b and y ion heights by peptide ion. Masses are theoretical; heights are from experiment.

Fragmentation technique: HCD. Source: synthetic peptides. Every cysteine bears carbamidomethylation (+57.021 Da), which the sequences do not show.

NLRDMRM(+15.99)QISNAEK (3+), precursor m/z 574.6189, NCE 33
147.113 / 813 <y1>
228.134 / 999 <b2>
276.155 / 165 <y2>
347.193 / 356 <y3>
384.235 / 56 <b3>
393.706 / 79 <b6(2+)>
461.235 / 73 <y4>
467.223 / 44 <b7(2+)>
499.262 / 774 <b4>
531.253 / 77 <b8(2+)>
548.267 / 126 <y5>
587.795 / 76 <b9(2+)>
612.297 / 398 <y10(2+)>
630.303 / 33 <b5>
631.311 / 73 <b10(2+)>
688.332 / 516 <b11(2+)>
723.851 / 372 <b12(2+)>
747.861 / 89 <y12(2+)>
788.372 / 554 <b13(2+)>

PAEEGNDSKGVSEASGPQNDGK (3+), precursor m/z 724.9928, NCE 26
147.113 / 33 <y1>
169.097 / 599 <b2>
204.134 / 313 <y2>
298.140 / 388 <b3>
319.161 / 82 <y3>
329.661 / 77 <y6(2+)>
358.172 / 47 <y7(2+)>
401.688 / 61 <y8(2+)>
427.182 / 312 <b4>
433.204 / 140 <y4>
437.207 / 45 <y9(2+)>
464.704 / 27 <b9(2+)>
484.204 / 138 <b5>
493.215 / 131 <b10(2+)>
542.749 / 208 <b11(2+)>
545.244 / 25 <y11(2+)>
561.263 / 22 <y5>
586.265 / 78 <b12(2+)>
598.247 / 70 <b6>
623.289 / 42 <y13(2+)>
650.786 / 228 <b13(2+)>
658.315 / 361 <y6>
686.305 / 351 <b14(2+)>
687.336 / 74 <y14(2+)>
713.274 / 313 <b7>
715.337 / 605 <y7>
729.821 / 174 <b15(2+)>
730.852 / 470 <y15(2+)>
758.332 / 115 <b16(2+)>
788.366 / 96 <y16(2+)>
800.306 / 92 <b8>
802.369 / 785 <y8>
845.387 / 76 <y17(2+)>
870.887 / 52 <b18(2+)>
873.406 / 518 <y9>
873.898 / 661 <y18(2+)>
927.909 / 44 <b19(2+)>
928.401 / 131 <b9>
938.419 / 552 <y19(2+)>
985.422 / 286 <b10>
1002.449 / 206 <y10>
1002.941 / 999 <y20(2+)>
1013.933 / 25 <b21(2+)>
1038.459 / 722 <y21(2+)>
1084.491 / 104 <b11>
1089.481 / 624 <y11>
1171.523 / 44 <b12>
1188.549 / 48 <y12>
1245.571 / 228 <y13>
1300.565 / 32 <b13>
1371.602 / 44 <b14>
1460.698 / 24 <y15>

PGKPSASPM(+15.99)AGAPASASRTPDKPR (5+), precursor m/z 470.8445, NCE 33
155.081 / 67 <b2>
175.119 / 67 <y1>
272.172 / 71 <y2>
283.176 / 186 <b3>
313.169 / 37 <b7(2+)>
361.695 / 171 <b8(2+)>
372.204 / 52 <y10(3+)>
400.267 / 414 <y3>
428.234 / 654 <y12(3+)>
435.213 / 277 <b9(2+)>
470.731 / 112 <b10(2+)>
478.767 / 99 <y8(2+)>
499.242 / 201 <b11(2+)>
514.286 / 184 <y9(2+)>
515.294 / 50 <y4>
534.761 / 130 <b12(2+)>
538.298 / 96 <b6>
557.802 / 919 <y10(2+)>
575.962 / 51 <y17(3+)>
593.320 / 735 <y11(2+)>
612.346 / 40 <y5>
625.330 / 121 <b7>
641.847 / 999 <y12(2+)>
677.365 / 87 <y13(2+)>
705.876 / 90 <y14(2+)>
741.395 / 64 <y15(2+)>

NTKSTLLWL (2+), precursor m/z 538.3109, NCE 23
132.102 / 128 <y1>
216.098 / 42 <b2>
318.181 / 539 <y2>
323.182 / 6 <b6(2+)>
344.193 / 14 <b3>
379.724 / 32 <b7(2+)>
431.225 / 7 <b4>
431.265 / 36 <y3>
472.764 / 181 <b8(2+)>
481.289 / 1 <y8(2+)>
532.273 / 15 <b5>
544.349 / 26 <y4>
645.357 / 132 <b6>
732.429 / 5 <y6>
758.441 / 999 <b7>
860.524 / 53 <y7>
944.520 / 130 <b8>
961.572 / 9 <y8>

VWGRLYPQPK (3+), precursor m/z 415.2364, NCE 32
147.113 / 144 <y1>
235.142 / 14 <y4(2+)>
244.166 / 999 <y2>
286.155 / 30 <b2>
316.674 / 9 <y5(2+)>
372.224 / 15 <y3>
373.216 / 50 <y6(2+)>
388.216 / 9 <b6(2+)>
469.277 / 108 <y4>
479.777 / 446 <y8(2+)>
499.278 / 14 <b4>
572.817 / 645 <y9(2+)>
612.362 / 14 <b5>
632.340 / 25 <y5>
745.424 / 24 <y6>
775.425 / 16 <b6>
958.547 / 11 <y8>

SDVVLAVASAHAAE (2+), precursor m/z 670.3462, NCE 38
148.060 / 91 <y1>
203.066 / 245 <b2>
219.098 / 17 <y2>
290.135 / 14 <y3>
302.135 / 999 <b3>
401.203 / 250 <b4>
427.194 / 339 <y4>
498.231 / 70 <y5>
514.287 / 49 <b5>
656.300 / 129 <y7>
684.393 / 9 <b7>
755.368 / 100 <y8>
826.405 / 137 <y9>
939.489 / 92 <y10>
1038.558 / 34 <y11>

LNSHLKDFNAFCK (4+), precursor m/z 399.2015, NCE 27
147.113 / 192 <y1>
227.610 / 45 <y3(2+)>
228.134 / 73 <b2>
263.128 / 96 <y4(2+)>
307.143 / 789 <y2>
404.719 / 50 <b7(2+)>
427.213 / 188 <y10(3+)>
452.225 / 128 <b4>
454.212 / 999 <y3>
456.224 / 359 <y11(3+)>
478.253 / 148 <b8(2+)>
483.231 / 179 <b12(3+)>
494.238 / 514 <y12(3+)>
515.245 / 101 <y8(2+)>
525.249 / 870 <y4>
571.787 / 196 <y9(2+)>
639.292 / 103 <y5>
640.316 / 174 <y10(2+)>
683.832 / 25 <y11(2+)>
786.360 / 70 <y6>
808.431 / 24 <b7>
901.387 / 98 <y7>
955.500 / 22 <b8>
1029.482 / 48 <y8>

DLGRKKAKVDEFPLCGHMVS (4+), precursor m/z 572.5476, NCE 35
106.050 / 509 <y1>
205.118 / 42 <y2>
229.118 / 114 <b2>
257.161 / 11 <b7(3+)>
286.140 / 26 <b3>
345.639 / 29 <y6(2+)>
349.719 / 28 <b6(2+)>
414.238 / 42 <b11(3+)>
442.241 / 32 <b4>
449.285 / 31 <b8(2+)>
450.707 / 163 <y8(2+)>
463.261 / 181 <b12(3+)>
473.218 / 50 <y4>
495.612 / 273 <b13(3+)>
498.819 / 47 <b9(2+)>
530.239 / 57 <y5>
533.307 / 72 <b14(3+)>
556.333 / 112 <b10(2+)>
570.336 / 39 <b5>
620.854 / 274 <b11(2+)>
651.344 / 150 <b17(3+)>
690.270 / 203 <y6>
694.388 / 999 <b12(2+)>
695.024 / 28 <b18(3+)>
698.431 / 25 <b6>
742.915 / 28 <b13(2+)>
795.376 / 35 <y14(2+)>
799.457 / 84 <b14(2+)>
803.354 / 79 <y7>
900.407 / 97 <y8>
907.983 / 47 <b16(2+)>

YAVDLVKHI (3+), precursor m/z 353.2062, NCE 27
132.102 / 215 <y1>
235.108 / 221 <b2>
269.161 / 943 <y2>
305.208 / 192 <y5(2+)>
362.721 / 364 <y6(2+)>
397.256 / 367 <y3>
412.255 / 351 <y7(2+)>
447.774 / 360 <y8(2+)>
496.324 / 379 <y4>
609.408 / 294 <y5>
724.435 / 999 <y6>

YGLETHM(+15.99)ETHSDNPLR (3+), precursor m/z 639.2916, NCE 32
175.119 / 397 <y1>
221.092 / 656 <b2>
288.203 / 23 <y2>
334.176 / 201 <b3>
385.256 / 293 <y3>
419.712 / 259 <y7(2+)>
463.219 / 105 <b4>
470.236 / 237 <y8(2+)>
499.299 / 735 <y4>
534.757 / 44 <y9(2+)>
564.266 / 120 <b5>
608.275 / 330 <y10(2+)>
614.326 / 312 <y5>
651.775 / 23 <b11(2+)>
676.804 / 496 <y11(2+)>
701.358 / 999 <y6>
727.328 / 567 <y12(2+)>
766.310 / 107 <b13(2+)>
791.849 / 399 <y13(2+)>
838.417 / 359 <y7>
848.391 / 186 <y14(2+)>
876.902 / 451 <y15(2+)>
939.464 / 228 <y8>
977.403 / 68 <b8>
1068.507 / 253 <y9>
1078.451 / 61 <b9>
1215.542 / 131 <y10>

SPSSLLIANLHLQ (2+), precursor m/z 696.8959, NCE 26
147.076 / 68 <y1>
185.092 / 213 <b2>
260.160 / 109 <y2>
272.124 / 119 <b3>
359.156 / 172 <b4>
397.219 / 305 <y3>
472.240 / 396 <b5>
510.303 / 98 <y4>
561.338 / 18 <y10(2+)>
567.319 / 435 <b11(2+)>
585.324 / 551 <b6>
623.861 / 70 <b12(2+)>
624.346 / 453 <y5>
653.380 / 111 <y12(2+)>
695.383 / 976 <y6>
698.408 / 241 <b7>
769.445 / 85 <b8>
808.468 / 999 <y7>
883.488 / 24 <b9>
921.552 / 917 <y8>
996.572 / 62 <b10>
1034.636 / 219 <y9>
1121.668 / 163 <y10>
1133.631 / 75 <b11>
1208.700 / 210 <y11>

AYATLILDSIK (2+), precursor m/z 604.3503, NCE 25
147.113 / 48 <y1>
235.108 / 675 <b2>
260.197 / 8 <y2>
306.145 / 233 <b3>
347.229 / 65 <y3>
401.258 / 19 <y7(2+)>
407.193 / 155 <b4>
451.781 / 18 <y8(2+)>
462.256 / 161 <y4>
487.300 / 26 <y9(2+)>
520.277 / 99 <b5>
568.832 / 30 <y10(2+)>
575.340 / 276 <y5>
633.361 / 54 <b6>
688.424 / 580 <y6>
746.445 / 20 <b7>
801.508 / 372 <y7>
861.472 / 7 <b8>
902.556 / 566 <y8>
948.504 / 6 <b9>
973.593 / 999 <y9>
1136.656 / 21 <y10>